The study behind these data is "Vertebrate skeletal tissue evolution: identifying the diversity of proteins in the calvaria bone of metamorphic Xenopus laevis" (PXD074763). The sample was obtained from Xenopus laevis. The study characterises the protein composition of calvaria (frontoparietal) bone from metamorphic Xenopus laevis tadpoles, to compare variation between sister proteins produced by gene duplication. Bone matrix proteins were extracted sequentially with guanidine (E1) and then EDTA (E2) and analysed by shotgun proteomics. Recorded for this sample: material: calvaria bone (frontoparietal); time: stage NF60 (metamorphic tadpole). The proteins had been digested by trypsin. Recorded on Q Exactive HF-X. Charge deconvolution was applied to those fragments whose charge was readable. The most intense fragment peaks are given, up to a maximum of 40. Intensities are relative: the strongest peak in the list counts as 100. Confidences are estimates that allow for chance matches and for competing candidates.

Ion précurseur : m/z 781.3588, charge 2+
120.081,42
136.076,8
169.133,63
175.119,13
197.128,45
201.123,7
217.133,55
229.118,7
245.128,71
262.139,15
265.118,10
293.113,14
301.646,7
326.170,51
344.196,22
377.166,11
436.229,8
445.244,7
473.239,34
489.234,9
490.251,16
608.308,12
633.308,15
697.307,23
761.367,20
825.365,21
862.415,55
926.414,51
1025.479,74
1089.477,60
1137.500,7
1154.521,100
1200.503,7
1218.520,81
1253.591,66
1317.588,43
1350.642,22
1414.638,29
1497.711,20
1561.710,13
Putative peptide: FPVEYTQNM[+15.9949]NFR, 99%
Modified residues: oxidation on M9; Formula: C70H100N18O21S; Monoisotopic mass: 1560.7031 Da; Error: -0.0 ppm; Matched intensity: 93%; Cleavages seen: 9 of 11; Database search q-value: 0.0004; Measured neutral mass: 1560.703 Da
Annotated peaks:
* 175.119 = y1 +R
* 436.229 = y3 +NF
* 697.307 = y5 +NM[+15.9949]
* 825.365 = y6 +Q
* 926.414 = y7 +T
* 1089.477 = y8 +Y
* 1218.520 = y9 +E
* 1317.588 = y10 +V
* 1414.638 = y11 +P
* 245.128 = b2 +FP
* 344.196 = b3 +V
* 473.239 = b4 +E
* 633.308 = y5-CH4SO
* 761.367 = y6-CH4SO
* 862.415 = y7-CH4SO
* 1025.479 = y8-CH4SO
* 1154.521 = y9-CH4SO
* 1200.503 = y9-H2O
* 1253.591 = y10-CH4SO
* 1350.642 = y11-CH4SO
* 217.133 = a2
* 445.244 = a4
* 1561.710 = p
* 169.133 = internal PV-CO
* 197.128 = internal PV
* 201.123 = internal VE-CO
* 229.118 = internal VE
* 265.118 = internal YT
* 293.113 = internal EY
* 326.170 = internal PVE
* 489.234 = internal PVEY
* 120.081 = immonium F
* 136.076 = immonium Y